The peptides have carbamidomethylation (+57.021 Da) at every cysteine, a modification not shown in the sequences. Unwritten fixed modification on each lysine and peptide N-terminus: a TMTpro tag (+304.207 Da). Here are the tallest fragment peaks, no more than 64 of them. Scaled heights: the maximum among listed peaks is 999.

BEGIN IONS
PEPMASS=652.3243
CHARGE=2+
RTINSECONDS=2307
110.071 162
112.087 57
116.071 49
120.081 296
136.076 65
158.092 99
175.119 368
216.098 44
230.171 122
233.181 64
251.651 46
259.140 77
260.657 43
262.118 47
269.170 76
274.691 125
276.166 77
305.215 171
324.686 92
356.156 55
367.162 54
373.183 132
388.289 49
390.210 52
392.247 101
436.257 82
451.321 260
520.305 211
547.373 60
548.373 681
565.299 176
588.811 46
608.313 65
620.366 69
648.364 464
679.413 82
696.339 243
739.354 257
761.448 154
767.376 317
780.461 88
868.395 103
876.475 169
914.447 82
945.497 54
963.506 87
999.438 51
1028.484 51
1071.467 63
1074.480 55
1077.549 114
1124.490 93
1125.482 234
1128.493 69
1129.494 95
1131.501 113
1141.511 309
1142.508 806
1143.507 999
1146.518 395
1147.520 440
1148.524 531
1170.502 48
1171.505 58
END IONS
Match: MEMAFNTR, 99%
Elemental formula: C49[13C]7H91N13[15N]2O16S2 | Theoretical neutral mass: 1302.6385 Da | Precursor error: -3.4 ppm | Intensity explained: 25% | Bonds covered: 7 of 7 | Protein match: Neurolysin, mitochondrial (NLN, Q9BYT8) | Protein positions: 264-271 | Observed mass: 1302.634 Da | Residues the ladder does not order: none
Annotation:
112.087 → immonium R-NH3
120.081 → immonium F
158.092 → y1-NH3
175.119 → y1
259.140 → y2-NH3
276.166 → y2
305.215 → tag ion
373.183 → y3-NH3
390.210 → y3
436.257 → b1
565.299 → b2
608.313 → y5
696.339 → b3
739.354 → y6
767.376 → b4
868.395 → y7
914.447 → b5
1028.484 → b6
Apparently also in the isolation window: SQQLDSNVTMPK/3 at m/z 652.70, with y1 451.321, b2 520.305, y2 548.373, b3 648.364, y3 679.413, b4 761.448, y4 780.461, b5 876.475, b6 963.506, b7 1077.549

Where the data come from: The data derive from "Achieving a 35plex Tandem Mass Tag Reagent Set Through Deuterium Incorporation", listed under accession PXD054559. Species of origin: Homo sapiens. The sample: material: cells. Protein cleavage by trypsin. The fragmentation method was HCD.